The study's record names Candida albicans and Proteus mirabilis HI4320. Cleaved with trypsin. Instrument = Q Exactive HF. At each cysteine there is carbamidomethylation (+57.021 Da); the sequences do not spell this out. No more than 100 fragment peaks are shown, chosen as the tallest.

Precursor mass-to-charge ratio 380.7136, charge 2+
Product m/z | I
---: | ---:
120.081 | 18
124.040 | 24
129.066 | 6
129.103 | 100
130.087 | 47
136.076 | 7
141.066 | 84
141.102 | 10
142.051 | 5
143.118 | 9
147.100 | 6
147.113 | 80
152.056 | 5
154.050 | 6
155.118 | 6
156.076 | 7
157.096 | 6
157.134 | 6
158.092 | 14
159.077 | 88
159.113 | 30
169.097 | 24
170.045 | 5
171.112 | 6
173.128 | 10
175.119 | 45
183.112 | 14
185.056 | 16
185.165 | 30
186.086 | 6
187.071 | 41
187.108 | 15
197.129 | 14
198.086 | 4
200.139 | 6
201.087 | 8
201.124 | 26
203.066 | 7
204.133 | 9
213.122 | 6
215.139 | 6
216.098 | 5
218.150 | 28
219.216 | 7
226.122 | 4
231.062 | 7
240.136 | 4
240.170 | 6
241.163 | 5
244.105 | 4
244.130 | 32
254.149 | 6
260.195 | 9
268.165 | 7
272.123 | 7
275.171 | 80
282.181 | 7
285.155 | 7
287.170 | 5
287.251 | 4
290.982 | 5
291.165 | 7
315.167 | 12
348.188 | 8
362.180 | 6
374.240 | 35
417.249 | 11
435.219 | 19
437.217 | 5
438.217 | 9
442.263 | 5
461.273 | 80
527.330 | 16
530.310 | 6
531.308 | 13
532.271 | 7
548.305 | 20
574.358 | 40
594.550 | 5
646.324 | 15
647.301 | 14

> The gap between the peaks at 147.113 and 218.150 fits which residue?
For a gap of 71.037, the match is alanine (A), with residue mass 71.037.

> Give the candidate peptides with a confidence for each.
GEISVGAK (confidence 99%)

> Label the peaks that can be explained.
ion	m/z
y1	147.113
y2	218.150
y3	275.171
y4	374.240
y5	461.273
y6	574.358
b2	187.071
y1-H2O	129.103
y1-NH3	130.087
y2-H2O	200.139
y2-NH3	201.124
a2	159.077
int(SVG)	244.130
int(SVGA)	315.167

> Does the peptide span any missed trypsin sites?
The peptide contains none.